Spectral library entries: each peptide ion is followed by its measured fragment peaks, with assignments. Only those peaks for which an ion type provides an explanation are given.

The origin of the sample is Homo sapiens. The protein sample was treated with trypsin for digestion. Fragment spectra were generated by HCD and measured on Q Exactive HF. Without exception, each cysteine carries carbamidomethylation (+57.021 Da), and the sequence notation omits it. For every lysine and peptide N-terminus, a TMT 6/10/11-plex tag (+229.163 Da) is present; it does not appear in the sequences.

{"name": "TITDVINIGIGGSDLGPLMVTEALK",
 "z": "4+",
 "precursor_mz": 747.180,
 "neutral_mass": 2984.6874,
 "mz_values": [143.118, 155.082, 171.113, 183.113, 183.149, 200.139, 201.124, 203.102, 211.144, 228.134, 230.170, 231.098, 268.166, 285.156, 302.134, 317.109, 331.218, 342.185, 376.276, 436.768, 444.302, 489.360, 545.350, 560.397, 642.365, 660.377, 689.441, 731.450, 758.443, 759.445, 790.487, 872.529, 889.556, 958.578, 986.572, 1002.583, 1020.596, 1099.655, 1139.652, 1156.680, 1230.731, 1287.755],
 "intensity_values": [465, 920, 429, 861, 1495, 795, 343, 292, 1451, 2191, 2744, 575, 810, 877, 452, 669, 668, 510, 6303, 592, 976, 3593, 626, 3559, 381, 9999, 1400, 567, 362, 9643, 3486, 3547, 1864, 441, 5146, 295, 645, 430, 421, 863, 402, 457],
 "annotation": ["internal IG-CO", "internal GP", "internal IG", "internal VT-H2O", "internal PL-CO", "internal IN-CO", "internal VT", "internal TE-CO", "internal PL", "internal IN", "whole tag", "internal TE", "internal LGP", "internal NIG", "internal TEA", "internal GGSD", "b1", "internal PLM", "y1", "y6-NH3(2+)", "b2", "y2", "b3", "y3", "b4-H2O", "b4", "y4", "a5", "y12(2+)", "b5", "y5", "b6", "y6", "a7", "b7", "y7-H2O", "y7", "b8", "b9-NH3", "b9", "y9", "y10"]}
Reliability: 99%